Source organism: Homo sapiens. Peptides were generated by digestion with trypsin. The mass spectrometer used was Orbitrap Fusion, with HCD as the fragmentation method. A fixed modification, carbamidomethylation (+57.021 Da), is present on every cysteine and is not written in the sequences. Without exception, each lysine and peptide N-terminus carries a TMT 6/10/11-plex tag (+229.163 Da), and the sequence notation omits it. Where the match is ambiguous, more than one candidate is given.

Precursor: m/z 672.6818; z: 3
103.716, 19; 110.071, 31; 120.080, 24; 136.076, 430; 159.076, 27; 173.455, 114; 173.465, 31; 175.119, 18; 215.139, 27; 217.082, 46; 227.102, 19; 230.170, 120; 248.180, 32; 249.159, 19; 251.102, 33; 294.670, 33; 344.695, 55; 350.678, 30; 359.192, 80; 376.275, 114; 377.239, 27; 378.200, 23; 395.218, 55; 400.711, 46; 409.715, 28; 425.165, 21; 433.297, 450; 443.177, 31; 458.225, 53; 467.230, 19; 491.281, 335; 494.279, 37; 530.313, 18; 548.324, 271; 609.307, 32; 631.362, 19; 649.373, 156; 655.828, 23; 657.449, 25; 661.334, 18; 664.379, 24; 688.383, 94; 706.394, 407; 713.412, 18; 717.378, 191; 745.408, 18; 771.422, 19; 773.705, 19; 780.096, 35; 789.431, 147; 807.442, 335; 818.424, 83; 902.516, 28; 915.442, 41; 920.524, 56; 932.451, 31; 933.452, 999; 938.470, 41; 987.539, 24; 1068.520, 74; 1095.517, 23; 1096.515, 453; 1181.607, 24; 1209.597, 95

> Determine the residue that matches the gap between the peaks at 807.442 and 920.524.
Subtraction gives 113.082, which matches the residue mass of leucine or isoleucine (L/I) (113.084).

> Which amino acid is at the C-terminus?
Lysine (K).

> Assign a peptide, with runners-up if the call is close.
#1 FNPETDYLTGTDGK	0.99

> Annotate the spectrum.
m/z 120.08: imm F
m/z 136.08: imm Y
m/z 159.08: TG internal
m/z 215.14: LT internal
m/z 217.08: TD internal
m/z 227.10: PE internal
m/z 230.17: cleaved tag
m/z 344.70: y5-18^2+
m/z 376.28: y1
m/z 377.24: b1
m/z 378.20: YLT internal
m/z 395.22: y6-18^2+
m/z 433.30: y2
m/z 443.18: PETD internal
m/z 491.28: b2
m/z 530.31: y3-18
m/z 548.32: y3
m/z 631.36: y4-18
m/z 649.37: y4
m/z 688.38: y5-18
m/z 706.39: y5
m/z 717.38: b4
m/z 789.43: y6-18
m/z 807.44: y6
m/z 818.42: b5
m/z 902.52: y7-18
m/z 915.44: b6-18
m/z 920.52: y7
m/z 933.45: b6
m/z 1068.52: a7
m/z 1096.52: b7
m/z 1181.61: a8
m/z 1209.60: b8

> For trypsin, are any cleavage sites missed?
No missed sites.

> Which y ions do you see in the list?
y1, y2, y3, y4, y5, y6 and y7.

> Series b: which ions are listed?
b1, b2, b4, b5, b6, b7 and b8.